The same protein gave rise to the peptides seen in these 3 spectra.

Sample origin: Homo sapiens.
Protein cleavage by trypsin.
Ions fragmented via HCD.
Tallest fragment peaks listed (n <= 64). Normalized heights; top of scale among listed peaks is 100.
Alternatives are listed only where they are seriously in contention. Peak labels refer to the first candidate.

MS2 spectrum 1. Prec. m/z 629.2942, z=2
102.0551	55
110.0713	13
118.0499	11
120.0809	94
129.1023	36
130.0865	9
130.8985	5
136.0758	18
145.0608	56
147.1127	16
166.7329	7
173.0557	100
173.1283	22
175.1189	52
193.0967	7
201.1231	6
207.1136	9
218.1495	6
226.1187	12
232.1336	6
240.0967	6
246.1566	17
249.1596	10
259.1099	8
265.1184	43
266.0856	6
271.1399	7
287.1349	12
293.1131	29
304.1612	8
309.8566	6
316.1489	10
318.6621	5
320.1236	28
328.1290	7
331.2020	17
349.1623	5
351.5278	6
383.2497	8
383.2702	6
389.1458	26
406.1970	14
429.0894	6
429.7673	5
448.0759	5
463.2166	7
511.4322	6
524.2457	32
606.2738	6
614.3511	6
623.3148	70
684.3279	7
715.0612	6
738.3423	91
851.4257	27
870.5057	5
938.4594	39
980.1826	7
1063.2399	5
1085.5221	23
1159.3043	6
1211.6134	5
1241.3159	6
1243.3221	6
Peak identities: 175.1189 y1, 304.1612 y2, 524.2457 y4, 623.3148 y5, 738.3423 y6, 851.4257 y7, 938.4594 y8, 1085.5221 y9, 173.0557 b1, 320.1236 b2, 287.1349 y2-17, 389.1458 b3-18, 145.0608 a1, 173.1283 SI-28 internal, 201.1231 SI internal, 265.1184 YE-28 internal, 293.1131 YE internal, 316.1489 SID internal, 463.2166 FSID internal, 102.0551 imm. E, 120.0809 imm. F, 136.0758 imm. Y
Best candidate: [+43.0058]-EFSIDVGYER
Posterior probability: 99%

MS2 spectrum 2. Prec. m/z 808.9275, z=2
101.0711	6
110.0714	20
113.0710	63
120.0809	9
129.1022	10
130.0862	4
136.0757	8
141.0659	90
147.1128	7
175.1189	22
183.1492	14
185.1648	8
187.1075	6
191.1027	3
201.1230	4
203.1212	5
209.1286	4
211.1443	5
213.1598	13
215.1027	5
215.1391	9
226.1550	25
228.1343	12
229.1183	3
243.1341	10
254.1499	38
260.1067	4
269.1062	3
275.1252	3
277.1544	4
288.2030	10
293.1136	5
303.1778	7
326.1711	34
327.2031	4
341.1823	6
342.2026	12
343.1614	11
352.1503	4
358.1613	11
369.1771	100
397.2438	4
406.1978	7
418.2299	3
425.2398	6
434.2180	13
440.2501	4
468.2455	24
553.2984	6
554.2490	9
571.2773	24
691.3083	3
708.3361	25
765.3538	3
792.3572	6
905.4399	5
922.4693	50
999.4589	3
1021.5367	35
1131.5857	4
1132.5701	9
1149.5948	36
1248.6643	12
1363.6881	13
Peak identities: 175.1189 y1, 303.1778 y2, 434.2180 y3, 571.2773 y4, 708.3361 y5, 922.4693 y7, 1021.5367 y8, 1149.5948 y9, 1248.6643 y10, 1363.6881 y11, 141.0659 b1, 254.1499 b2, 369.1771 b3, 468.2455 b4, 554.2490 y4-17, 691.3083 y5-17, 792.3572 y6-17, 905.4399 y7-17, 1131.5857 y9-18, 1132.5701 y9-17, 113.0710 a1, 226.1550 a2, 341.1823 a3, 440.2501 a4, 185.1648 VI-28 internal, 187.1075 DV-28 internal, 201.1230 ID-28 internal, 213.1598 VI internal, 215.1027 DV internal, 215.1391 IT internal, 228.1343 VQ internal, 229.1183 ID internal, 260.1067 MQ internal, 269.1062 HM internal, 275.1252 HH internal, 327.2031 VQV internal, 343.1614 DVQ internal, 101.0711 imm. Q, 110.0714 imm. H
Best candidate: [+43.0058]-PIDVQVITHHMQR
Posterior probability: 99%

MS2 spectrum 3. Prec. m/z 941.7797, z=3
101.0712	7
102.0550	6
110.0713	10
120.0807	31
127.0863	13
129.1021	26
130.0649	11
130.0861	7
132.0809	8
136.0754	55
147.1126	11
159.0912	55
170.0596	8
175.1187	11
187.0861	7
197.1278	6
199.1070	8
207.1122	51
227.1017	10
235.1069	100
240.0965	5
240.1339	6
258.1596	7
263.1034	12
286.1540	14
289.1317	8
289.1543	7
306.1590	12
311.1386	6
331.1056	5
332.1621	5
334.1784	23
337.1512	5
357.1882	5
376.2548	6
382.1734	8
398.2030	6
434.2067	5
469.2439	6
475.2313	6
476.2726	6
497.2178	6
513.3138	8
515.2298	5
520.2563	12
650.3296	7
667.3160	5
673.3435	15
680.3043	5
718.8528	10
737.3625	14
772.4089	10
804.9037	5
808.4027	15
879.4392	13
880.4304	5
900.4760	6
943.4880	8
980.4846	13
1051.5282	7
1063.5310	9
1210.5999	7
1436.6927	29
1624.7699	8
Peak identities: 147.1126 y1, 376.2548 y3, 513.3138 y4, 673.3435 y5, 772.4089 y6, 900.4760 y7, 1063.5310 y8, 1210.5999 y9, 1436.6927 y11, 718.8528 y11^2, 1624.7699 y13, 235.1069 b2, 334.1784 b3, 520.2563 b4, 667.3160 b5, 129.1021 y1-18, 130.0861 y1-17, 207.1122 a2, 199.1070 TP internal, 227.1017 PE internal, 258.1596 VW-28 internal, 286.1540 VW internal, 311.1386 FY internal, 332.1621 M[+15.9949]LA internal, 357.1882 AVW internal, 101.0712 imm. Q, 102.0550 imm. E, 110.0713 imm. H, 120.0807 imm. F, 136.0754 imm. Y, 159.0912 imm. W
Best candidate: YAVWFGGSM[+15.9949]LASTPEFYQVC[+57.0215]HTKK
Posterior probability: 99%

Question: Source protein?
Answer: Actin-related protein 3 (ACTR3, P61158).

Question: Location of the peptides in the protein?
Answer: EFSIDVGYER (266-275), PIDVQVITHHMQR (362-374), YAVWFGGSMLASTPEFYQVCHTKK (375-398).

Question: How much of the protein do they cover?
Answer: 11% of the sequence (47 out of 418 residues).